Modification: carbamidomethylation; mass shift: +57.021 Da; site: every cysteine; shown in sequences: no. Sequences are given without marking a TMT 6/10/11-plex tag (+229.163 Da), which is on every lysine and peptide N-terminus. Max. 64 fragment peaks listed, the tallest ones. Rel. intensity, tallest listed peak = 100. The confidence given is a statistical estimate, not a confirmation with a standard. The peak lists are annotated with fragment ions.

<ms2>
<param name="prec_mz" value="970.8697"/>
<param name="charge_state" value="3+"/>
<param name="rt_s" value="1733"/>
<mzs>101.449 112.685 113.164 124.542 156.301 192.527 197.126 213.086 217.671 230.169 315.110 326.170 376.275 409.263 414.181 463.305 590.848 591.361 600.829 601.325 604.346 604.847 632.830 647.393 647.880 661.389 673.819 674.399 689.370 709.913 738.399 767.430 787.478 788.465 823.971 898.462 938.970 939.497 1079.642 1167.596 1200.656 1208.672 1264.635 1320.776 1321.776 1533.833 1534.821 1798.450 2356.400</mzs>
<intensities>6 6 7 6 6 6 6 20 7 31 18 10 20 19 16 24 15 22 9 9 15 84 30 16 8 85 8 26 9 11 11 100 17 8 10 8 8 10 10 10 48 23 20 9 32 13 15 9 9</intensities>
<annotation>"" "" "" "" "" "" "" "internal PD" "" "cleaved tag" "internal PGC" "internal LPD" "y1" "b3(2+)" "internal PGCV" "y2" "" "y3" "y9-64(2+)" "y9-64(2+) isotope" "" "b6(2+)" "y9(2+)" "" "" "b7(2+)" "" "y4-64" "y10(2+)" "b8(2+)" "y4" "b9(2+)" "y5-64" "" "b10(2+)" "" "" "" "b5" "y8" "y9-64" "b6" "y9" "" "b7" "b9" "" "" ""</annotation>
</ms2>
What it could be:
#1 TKEVYELPDIPGCVLM(+15.99)QSK (very strong, 99%)
Mods: oxidation on M16; Explained intensity: 79%; Bonds covered: 12 of 18; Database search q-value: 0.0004; Neutral mass: 2909.587 Da

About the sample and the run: Sample source (organism): Gallus gallus. Sample details: strain: specific-pathogen-free chicken; material: bursa of Fabricius; fraction: 5. Protease used: trypsin. Spectra from Q Exactive Plus, fragmentation method HCD.